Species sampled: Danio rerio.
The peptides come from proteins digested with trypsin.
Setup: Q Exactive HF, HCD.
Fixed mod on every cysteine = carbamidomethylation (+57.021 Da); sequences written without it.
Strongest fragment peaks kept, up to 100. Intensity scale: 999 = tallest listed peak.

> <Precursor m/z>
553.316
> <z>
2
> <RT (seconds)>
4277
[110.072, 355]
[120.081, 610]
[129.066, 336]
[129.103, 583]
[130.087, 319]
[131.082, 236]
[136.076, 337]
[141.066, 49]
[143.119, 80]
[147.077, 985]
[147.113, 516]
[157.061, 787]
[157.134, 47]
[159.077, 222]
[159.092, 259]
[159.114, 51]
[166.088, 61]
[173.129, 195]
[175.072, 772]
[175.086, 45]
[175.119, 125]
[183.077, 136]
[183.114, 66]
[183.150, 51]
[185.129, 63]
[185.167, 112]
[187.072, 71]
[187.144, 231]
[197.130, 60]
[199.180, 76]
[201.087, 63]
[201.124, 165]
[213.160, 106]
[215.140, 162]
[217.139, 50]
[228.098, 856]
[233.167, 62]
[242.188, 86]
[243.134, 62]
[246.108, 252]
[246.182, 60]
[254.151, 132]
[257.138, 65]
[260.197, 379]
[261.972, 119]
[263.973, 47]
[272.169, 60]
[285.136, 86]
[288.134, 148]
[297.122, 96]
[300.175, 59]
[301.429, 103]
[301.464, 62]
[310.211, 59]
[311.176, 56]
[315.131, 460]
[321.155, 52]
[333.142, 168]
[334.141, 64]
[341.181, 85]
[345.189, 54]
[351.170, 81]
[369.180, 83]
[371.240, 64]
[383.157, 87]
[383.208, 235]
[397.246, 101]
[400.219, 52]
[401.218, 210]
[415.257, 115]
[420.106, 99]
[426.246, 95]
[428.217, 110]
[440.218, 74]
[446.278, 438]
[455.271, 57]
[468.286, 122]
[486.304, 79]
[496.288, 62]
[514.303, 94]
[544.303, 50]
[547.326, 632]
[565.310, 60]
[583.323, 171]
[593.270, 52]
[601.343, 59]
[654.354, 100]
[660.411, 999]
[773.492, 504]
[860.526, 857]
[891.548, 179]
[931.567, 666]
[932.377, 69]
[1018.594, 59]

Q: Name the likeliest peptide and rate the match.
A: SSASILTWLK, probability 0.99

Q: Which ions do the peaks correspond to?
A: y5+ = 660.411 | a2+ = 147.077 | y7+ = 860.526 | b3-H2O+ = 228.098 | b2-H2O+ = 157.061 | b2+ = 175.072 | y8+ = 931.567 | y4+ = 547.326 | y1-H2O+ = 129.103 | y1+ = 147.113 | y6+ = 773.492 | b4-H2O+ = 315.131 | y3+ = 446.278 | y2+ = 260.197 | y1-NH3+ = 130.087 | immonium W = 159.092 | b3+ = 246.108 | internal SA-CO = 131.082 | internal LTW-H2O = 383.208 | internal LT-CO = 187.144 | internal SA = 159.077 | internal LTW = 401.218 | internal SI-CO = 173.129 | b4+ = 333.142 | internal SI = 201.124 | internal LT = 215.140 | internal TW = 288.134 | internal SILT = 415.257 | b5-H2O+ = 428.217 | internal ILTW = 514.303 | y2-H2O+ = 242.188 | internal SI-H2O = 183.114 | internal LT-H2O = 197.130 | y9+ = 1018.594 | internal SA-H2O = 141.066

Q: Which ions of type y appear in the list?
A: y1, y2, y3, y4, y5, y6, y7, y8 and y9.

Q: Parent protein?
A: protein disulfide-isomerase (PDIA2, Q1RM43), residues 128 to 137.

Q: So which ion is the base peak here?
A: At m/z 660.411: y5+, corresponding to the last 5 residues (LTWLK), charge 1+.

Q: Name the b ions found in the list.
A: b2, b3 and b4.